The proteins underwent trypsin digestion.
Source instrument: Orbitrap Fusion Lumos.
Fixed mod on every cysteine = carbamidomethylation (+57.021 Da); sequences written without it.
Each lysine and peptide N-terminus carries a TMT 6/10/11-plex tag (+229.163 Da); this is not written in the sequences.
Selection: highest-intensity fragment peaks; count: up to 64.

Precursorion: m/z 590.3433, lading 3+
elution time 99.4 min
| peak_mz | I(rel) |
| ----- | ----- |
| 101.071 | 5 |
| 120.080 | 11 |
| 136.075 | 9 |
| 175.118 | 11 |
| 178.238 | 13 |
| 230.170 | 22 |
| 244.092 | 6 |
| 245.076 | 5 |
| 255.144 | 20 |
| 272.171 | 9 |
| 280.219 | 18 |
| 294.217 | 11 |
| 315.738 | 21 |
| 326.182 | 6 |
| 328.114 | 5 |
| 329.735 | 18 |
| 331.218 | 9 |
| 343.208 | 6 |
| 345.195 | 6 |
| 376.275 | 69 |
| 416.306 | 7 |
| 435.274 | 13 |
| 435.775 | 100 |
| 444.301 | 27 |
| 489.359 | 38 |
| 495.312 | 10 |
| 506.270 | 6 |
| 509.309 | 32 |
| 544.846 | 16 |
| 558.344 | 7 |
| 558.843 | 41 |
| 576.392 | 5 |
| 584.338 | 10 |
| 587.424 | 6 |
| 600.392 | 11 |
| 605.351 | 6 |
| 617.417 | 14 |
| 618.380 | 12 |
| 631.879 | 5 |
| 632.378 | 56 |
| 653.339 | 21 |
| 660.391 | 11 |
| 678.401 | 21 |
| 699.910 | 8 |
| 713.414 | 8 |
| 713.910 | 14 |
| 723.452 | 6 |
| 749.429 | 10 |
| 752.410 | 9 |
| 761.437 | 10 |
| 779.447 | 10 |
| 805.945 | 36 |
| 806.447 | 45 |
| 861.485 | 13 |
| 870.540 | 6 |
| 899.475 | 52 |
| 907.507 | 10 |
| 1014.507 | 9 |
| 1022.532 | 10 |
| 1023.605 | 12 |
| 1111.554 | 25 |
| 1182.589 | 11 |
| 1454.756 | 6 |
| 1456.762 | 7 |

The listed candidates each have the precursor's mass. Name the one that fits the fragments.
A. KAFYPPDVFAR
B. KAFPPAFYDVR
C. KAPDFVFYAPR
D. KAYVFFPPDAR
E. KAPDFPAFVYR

KAPDFVFYAPR, choice C.

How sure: 0.99
Fragment annotation: 120.080: immonium F | 136.075: immonium Y | 175.118: y1 | 230.170: cleaved tag | 255.144: y2-NH3 | 272.171: y2 | 294.217: b1++ | 326.182: y3-NH3 | 329.735: b2++ | 343.208: y3 | 435.775: b4++ | 506.270: y4 | 509.309: b5++ | 558.843: b6++ | 584.338: p-H2O+++ | 587.424: b1 | 632.378: b7++ | 653.339: y5 | 713.910: b8++ | 749.429: b9++ | 752.410: y6 | 870.540: b4 | 899.475: y7 | 1014.507: y8 | 1111.554: y9 | 1182.589: y10